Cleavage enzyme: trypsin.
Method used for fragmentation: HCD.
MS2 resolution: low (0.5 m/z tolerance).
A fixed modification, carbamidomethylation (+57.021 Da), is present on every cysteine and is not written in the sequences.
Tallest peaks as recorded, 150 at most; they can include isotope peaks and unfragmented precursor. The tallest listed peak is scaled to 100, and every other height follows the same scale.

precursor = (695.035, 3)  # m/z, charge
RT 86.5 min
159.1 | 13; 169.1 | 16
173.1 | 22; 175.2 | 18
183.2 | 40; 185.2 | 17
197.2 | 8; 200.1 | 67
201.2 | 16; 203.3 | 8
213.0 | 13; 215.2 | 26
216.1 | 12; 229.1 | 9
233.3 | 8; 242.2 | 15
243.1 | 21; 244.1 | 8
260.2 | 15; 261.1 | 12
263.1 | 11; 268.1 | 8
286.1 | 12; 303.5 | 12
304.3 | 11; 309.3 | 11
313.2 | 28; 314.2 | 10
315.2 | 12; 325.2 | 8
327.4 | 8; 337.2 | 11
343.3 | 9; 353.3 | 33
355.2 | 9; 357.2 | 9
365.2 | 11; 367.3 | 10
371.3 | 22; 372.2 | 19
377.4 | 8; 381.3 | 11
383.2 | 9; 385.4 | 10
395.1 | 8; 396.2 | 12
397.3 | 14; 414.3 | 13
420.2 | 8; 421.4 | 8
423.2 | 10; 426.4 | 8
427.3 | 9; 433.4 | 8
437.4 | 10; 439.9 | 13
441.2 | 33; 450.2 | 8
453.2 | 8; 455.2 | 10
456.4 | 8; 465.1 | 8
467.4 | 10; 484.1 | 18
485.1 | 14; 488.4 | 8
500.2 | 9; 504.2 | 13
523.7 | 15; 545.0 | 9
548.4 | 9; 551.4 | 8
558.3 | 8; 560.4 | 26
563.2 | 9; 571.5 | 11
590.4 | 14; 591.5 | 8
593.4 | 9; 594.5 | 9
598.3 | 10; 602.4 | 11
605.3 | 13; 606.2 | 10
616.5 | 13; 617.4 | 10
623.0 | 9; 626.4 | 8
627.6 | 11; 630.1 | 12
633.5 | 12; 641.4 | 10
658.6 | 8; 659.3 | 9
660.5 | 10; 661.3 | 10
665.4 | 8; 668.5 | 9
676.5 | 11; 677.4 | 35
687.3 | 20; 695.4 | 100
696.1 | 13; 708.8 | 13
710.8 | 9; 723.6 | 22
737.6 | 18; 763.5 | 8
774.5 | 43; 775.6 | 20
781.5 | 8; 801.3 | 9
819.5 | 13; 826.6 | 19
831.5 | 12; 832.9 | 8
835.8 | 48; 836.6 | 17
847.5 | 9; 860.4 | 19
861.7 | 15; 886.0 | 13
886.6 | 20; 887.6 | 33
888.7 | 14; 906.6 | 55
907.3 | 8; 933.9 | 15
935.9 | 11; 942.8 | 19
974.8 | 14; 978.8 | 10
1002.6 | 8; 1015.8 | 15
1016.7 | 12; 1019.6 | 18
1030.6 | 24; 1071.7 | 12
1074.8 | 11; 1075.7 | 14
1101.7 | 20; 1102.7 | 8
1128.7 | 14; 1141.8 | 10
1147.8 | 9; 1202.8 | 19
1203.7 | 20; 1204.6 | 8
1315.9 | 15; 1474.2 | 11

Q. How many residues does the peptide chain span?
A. The peptide is 20 residues long.

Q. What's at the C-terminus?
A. R (arginine).

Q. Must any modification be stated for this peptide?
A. None to report.

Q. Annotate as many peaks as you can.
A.
y1	175.2
b2-NH3	183.2
b2	200.1
b3	313.2
b4	414.3
y10(2+)	551.4
y5	560.4
y12(2+)	658.6
y6	723.6
y14(2+)	737.6
y16(2+)	835.8
y7	860.4
y17(2+)	886.0
y18(2+)	942.8
y9	1030.6
y10	1101.7
y10 iso1	1102.7
y11	1202.8
y12	1315.9

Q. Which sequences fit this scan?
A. AQITPVGTLTAGIHYAQEGR 0.99

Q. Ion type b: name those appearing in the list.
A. b2, b3 and b4.

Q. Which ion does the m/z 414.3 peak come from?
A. The ion b4 accounts for m/z 414.3: the first 4 residues (AQIT), charge 1+.

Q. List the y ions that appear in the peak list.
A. y1, y5, y6, y7, y9, y10, y11, y12, y14, y16, y17 and y18.

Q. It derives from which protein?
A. Outer membrane protein SlpA (slpA, Q9RRB6), residues 569 to 588.